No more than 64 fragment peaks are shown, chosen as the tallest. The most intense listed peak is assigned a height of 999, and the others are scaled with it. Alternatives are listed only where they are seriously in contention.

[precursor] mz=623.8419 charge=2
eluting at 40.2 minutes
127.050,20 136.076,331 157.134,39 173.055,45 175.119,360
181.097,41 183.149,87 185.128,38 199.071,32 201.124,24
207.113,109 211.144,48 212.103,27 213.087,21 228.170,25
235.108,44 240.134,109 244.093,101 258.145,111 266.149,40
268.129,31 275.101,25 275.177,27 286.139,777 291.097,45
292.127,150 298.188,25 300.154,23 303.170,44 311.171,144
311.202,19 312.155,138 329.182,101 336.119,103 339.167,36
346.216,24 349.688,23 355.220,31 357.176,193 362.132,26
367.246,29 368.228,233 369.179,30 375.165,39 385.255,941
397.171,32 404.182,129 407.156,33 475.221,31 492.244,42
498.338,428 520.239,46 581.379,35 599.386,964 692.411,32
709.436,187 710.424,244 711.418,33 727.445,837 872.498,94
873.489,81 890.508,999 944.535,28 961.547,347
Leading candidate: GDLAYQTLPLR [99%]
Mods: none; Molecular formula: C56H91N15O17; Precursor error: -2.0 ppm; Share of listed intensity explained: 85%; Backbone bonds with an ion: 8 of 10; Protein: Lck-interacting transmembrane adapter 1 (LIME1, Q9H400); Taxon: Homo sapiens; Measured neutral mass: 1245.669 Da
Interpreted peaks: imm. Y 136.08, internal LA-28 157.13, b2 173.06, y1 175.12, internal LP-28 183.15, internal LA 185.13, internal AY-28 207.11, internal LP 211.14, internal AY 235.11, a3 258.15, b3-18 268.13, b3 286.14, internal YQ 292.13, internal DLA 300.15, a4 329.18, b4-18 339.17, y6-18^2 355.22, b4 357.18, y3-18 367.25, y3-17 368.23, y3 385.26, a5 492.24, y4 498.34, b5 520.24, y5-18 581.38, y5 599.39, y6-18 709.44, y6-17 710.42, y6 727.45, y7-18 872.50, y7-17 873.49, y7 890.51, y8 961.55

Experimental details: Sampled organism(s): Homo sapiens. Fragmentation used: HCD.